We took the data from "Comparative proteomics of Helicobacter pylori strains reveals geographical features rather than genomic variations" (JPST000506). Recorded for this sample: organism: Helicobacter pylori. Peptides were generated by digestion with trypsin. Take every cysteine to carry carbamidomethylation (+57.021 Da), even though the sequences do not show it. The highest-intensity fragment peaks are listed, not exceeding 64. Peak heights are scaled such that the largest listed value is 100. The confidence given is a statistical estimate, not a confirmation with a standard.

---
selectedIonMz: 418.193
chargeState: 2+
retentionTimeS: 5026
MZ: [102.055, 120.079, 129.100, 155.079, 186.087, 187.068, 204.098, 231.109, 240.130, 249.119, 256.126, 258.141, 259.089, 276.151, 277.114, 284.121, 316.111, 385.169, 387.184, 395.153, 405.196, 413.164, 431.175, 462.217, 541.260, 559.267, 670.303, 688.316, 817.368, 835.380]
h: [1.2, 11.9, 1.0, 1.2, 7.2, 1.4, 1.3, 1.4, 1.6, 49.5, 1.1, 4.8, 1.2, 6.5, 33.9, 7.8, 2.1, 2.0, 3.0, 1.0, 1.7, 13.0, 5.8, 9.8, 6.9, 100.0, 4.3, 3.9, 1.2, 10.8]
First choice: FEPGEEK
Estimated confidence: confident, 99%
Mods: none | Elemental formula: C37H54N8O14 | Monoisotopic mass: 834.3759 Da | Explained intensity: 92% | Bond coverage: 5 of 6 | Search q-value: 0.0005 | Protein: Urease subunit alpha (ureA, P14916) | Protein positions: 176-182 | Organism: Helicobacter pylori | Measured neutral mass: 834.371 Da
Peaks accounted for:
m/z 102.055: imm. E
m/z 120.079: imm. F
m/z 129.100: y1-H2O
m/z 155.079: int PG
m/z 187.068: int GE
m/z 249.119: a2
m/z 258.141: y2-H2O
m/z 259.089: int EE
m/z 276.151: y2
m/z 277.114: b2
m/z 284.121: int EPG
m/z 316.111: int GEE
m/z 387.184: y3-H2O
m/z 405.196: y3
m/z 413.164: int EPGE
m/z 462.217: y4
m/z 541.260: y5-H2O
m/z 559.267: y5
m/z 670.303: y6-H2O
m/z 688.316: y6
m/z 835.380: p